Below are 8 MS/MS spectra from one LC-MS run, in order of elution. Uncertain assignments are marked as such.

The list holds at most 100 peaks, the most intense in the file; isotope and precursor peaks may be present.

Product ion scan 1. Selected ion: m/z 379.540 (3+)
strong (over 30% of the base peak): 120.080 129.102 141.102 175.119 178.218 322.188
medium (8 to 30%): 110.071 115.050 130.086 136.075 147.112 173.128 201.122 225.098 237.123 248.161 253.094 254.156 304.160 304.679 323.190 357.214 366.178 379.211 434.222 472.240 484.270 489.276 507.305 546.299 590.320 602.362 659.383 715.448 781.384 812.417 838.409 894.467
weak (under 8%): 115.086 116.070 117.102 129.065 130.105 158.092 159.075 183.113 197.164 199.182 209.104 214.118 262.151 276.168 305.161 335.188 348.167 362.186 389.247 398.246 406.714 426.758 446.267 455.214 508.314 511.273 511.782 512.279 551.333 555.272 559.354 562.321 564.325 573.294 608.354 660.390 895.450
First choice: KLDDTK[+114.0429]FR (0.99)
PTMs: a diglycine remnant of ubiquitin on K6
Elemental formula: C49H81N15O16
Monoisotopic mass: 1135.5986 Da
Matched peaks:
175.12,y1
322.19,y2
564.33,y3
357.21,b3
472.24,b4
573.29,b5
158.09,y1-NH3
455.21,b4-NH3
555.27,b5-H2O
120.08,F immonium
323.19,y2 isotope

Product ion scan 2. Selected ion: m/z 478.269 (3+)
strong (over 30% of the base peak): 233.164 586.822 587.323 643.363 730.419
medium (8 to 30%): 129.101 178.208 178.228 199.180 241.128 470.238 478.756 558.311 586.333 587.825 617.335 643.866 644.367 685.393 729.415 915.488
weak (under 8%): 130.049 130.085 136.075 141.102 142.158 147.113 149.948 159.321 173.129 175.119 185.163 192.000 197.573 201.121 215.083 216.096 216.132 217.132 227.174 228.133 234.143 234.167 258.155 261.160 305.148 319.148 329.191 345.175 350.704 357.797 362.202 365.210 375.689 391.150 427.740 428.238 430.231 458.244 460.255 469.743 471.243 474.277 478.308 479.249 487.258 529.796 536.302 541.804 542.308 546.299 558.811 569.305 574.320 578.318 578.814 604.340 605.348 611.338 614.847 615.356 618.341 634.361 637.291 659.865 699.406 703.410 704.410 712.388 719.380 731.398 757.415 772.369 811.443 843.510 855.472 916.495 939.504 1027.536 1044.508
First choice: FITRPDVK[+114.0429]QSK (0.99)
PTMs: a diglycine remnant of ubiquitin on K8
Elemental formula: C63H105N19O19
Monoisotopic mass: 1431.7834 Da
Matched peaks:
147.11,y1
234.14,y2
604.34,y4
703.41,y5
915.49,y7
458.24,y7++
586.82,y9++
643.36,y10++
261.16,b2
362.20,b3
615.36,b5
536.30,b8++
129.10,y1-H2O
130.09,y1-NH3
216.13,y2-H2O
345.18,y3-NH3
586.33,y4-H2O
685.39,y5-H2O
578.32,y9-NH3++
634.36,y10-H2O++
712.39,b6-H2O
811.44,b7-H2O
233.16,a2
216.10,QS internal
258.16,TR internal
470.24,TRPD internal
234.17,a2 isotope
471.24,TRPD internal isotope
578.81,y9-NH3++ isotope
587.32,y9++ isotope
587.83,y9++ 2nd isotope
605.35,y4 isotope
643.87,y10++ isotope
644.37,y10++ 2nd isotope
704.41,y5 isotope
916.50,y7 isotope

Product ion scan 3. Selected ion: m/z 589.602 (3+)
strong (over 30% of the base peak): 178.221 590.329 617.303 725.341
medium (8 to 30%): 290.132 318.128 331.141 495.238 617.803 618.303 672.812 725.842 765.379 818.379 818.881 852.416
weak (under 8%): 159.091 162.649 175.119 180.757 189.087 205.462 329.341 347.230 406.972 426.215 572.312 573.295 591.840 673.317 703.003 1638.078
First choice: MWSEPFHSK[+114.0429]SSSSR (0.99)
PTMs: a diglycine remnant of ubiquitin on K9
Elemental formula: C75H111N23O25S
Monoisotopic mass: 1765.7842 Da
Matched peaks:
175.12,y1
765.38,y6
852.42,y7
495.24,y8++
617.30,y10++
725.34,y12++
818.38,y13++
318.13,b2
672.81,y11-H2O++
290.13,a2
159.09,W immonium
617.80,y10++ isotope
618.30,y10++ 2nd isotope
673.32,y11-H2O++ isotope
725.84,y12++ isotope
818.88,y13++ isotope

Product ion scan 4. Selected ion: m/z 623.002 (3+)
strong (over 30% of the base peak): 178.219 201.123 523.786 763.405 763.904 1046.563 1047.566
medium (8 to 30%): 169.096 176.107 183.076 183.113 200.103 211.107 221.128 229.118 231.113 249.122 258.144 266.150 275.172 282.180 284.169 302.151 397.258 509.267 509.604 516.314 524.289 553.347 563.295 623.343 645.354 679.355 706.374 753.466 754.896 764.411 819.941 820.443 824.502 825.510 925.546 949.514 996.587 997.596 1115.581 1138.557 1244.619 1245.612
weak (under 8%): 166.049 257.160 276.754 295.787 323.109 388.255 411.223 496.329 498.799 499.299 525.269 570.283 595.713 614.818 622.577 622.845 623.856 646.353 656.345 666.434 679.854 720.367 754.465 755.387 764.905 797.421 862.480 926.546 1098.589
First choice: EVLPALENNK[+114.0429]EQIQK (0.99)
PTMs: a diglycine remnant of ubiquitin on K10
Elemental formula: C80H135N23O28
Monoisotopic mass: 1865.9847 Da
Matched peaks:
275.17,y2
388.26,y3
516.31,y4
645.35,y5
1115.58,y8
1244.62,y9
679.36,y10++
763.41,y12++
509.27,y12+++
819.94,y13++
229.12,b2
257.16,y2-H2O
258.14,y2-NH3
754.90,y12-NH3++
211.11,b2-H2O
201.12,a2
282.18,LPA internal
411.22,PALE internal
525.27,PALEN internal
509.60,y12+++ isotope
646.35,y5 isotope
679.85,y10++ isotope
763.90,y12++ isotope
764.41,y12++ 2nd isotope
764.91,y12++ 3rd isotope
820.44,y13++ isotope
1245.61,y9 isotope

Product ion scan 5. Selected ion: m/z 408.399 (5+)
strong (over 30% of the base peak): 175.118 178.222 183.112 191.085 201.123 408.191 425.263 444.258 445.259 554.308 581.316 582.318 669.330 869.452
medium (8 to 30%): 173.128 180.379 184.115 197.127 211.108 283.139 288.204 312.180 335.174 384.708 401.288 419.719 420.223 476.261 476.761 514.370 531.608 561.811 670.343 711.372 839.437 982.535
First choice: EVSMDDHK[+114.0429]LSLDELHR (0.90)
PTMs: a diglycine remnant of ubiquitin on K8
Elemental formula: C84H136N26O31S
Monoisotopic mass: 2036.9586 Da
Matched peaks:
175.12,y1
312.18,y2
425.26,y3
554.31,y4
669.33,y5
335.17,y5++
869.45,y7
982.54,y8
211.11,b2-H2O
201.12,a2

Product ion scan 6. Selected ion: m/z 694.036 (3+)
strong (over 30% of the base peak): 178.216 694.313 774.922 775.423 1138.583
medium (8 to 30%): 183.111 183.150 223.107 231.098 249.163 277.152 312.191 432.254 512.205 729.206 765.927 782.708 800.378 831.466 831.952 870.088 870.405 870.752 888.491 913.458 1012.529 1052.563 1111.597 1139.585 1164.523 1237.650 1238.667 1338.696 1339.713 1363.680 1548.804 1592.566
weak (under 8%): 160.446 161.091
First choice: STTELPLTVSYDK[+114.0429]VSLGR (0.90)
PTMs: a diglycine remnant of ubiquitin on K13
Elemental formula: C90H150N24O32
Monoisotopic mass: 2079.0848 Da
Matched peaks:
432.25,y4
888.49,y7
1138.58,y9
1237.65,y10
1338.70,y11
774.92,y13++
831.47,y14++
765.93,y13-H2O++
161.09,a2
312.19,PLT internal
775.42,y13++ isotope
1139.59,y9 isotope

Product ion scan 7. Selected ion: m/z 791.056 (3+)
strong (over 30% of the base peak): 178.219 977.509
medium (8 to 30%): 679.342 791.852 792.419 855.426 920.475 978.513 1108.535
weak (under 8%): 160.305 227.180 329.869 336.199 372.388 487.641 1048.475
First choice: K[+114.0429]SNISPNFNFMGQLLDFER (0.90)
PTMs: a diglycine remnant of ubiquitin on K1
Elemental formula: C105H159N29O32S
Monoisotopic mass: 2370.1427 Da
Matched peaks:
679.34,y5
920.48,y7
977.51,y8
1108.54,y9
855.43,b7
978.51,y8 isotope

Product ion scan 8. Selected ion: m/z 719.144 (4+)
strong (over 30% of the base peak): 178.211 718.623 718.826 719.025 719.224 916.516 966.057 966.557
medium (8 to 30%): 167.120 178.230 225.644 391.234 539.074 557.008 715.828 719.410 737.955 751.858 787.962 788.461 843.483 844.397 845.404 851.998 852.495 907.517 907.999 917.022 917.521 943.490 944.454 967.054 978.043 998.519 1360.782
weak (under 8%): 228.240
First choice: VNQWTTNVVEQTLSQLTKLGK[+114.0429]PFK (0.50); alternatively VNQWTTNVVEQTLSQLTK[+114.0429]LGKPFK (0.40)
Matched peaks (first sequence):
391.23,y3
1360.78,y11
787.96,y13++
852.00,y14++
916.52,y15++
966.06,y16++
844.40,b7
843.48,y14-NH3++
907.52,y15-H2O++
908.00,y15-NH3++
788.46,y13++ isotope
845.40,b7 isotope
852.50,y14++ isotope
917.02,y15++ isotope
917.52,y15++ 2nd isotope
966.56,y16++ isotope
967.05,y16++ 2nd isotope

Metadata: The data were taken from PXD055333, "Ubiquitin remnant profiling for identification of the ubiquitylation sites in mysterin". This sample is of Homo sapiens origin. The study maps ubiquitylation sites in the ubiquitin ligase mysterin by ubiquitin remnant (K-ε-GG) profiling. HEK293T cells transiently expressed FLAG-tagged wild-type mysterin or its RING finger, RZ finger, ATPase, or combined mutants, or an empty mock control, each in duplicate. The sample: strain: HEK293T; material: cells; genotype: mysterin RZ finger mutant (H4509A) overexpression; extract: K-ε-GG ubiquitin remnant peptide enrichment. Proteolytic enzyme: trypsin. The mass spectrometer used was Orbitrap Fusion Lumos, with HCD as the fragmentation method.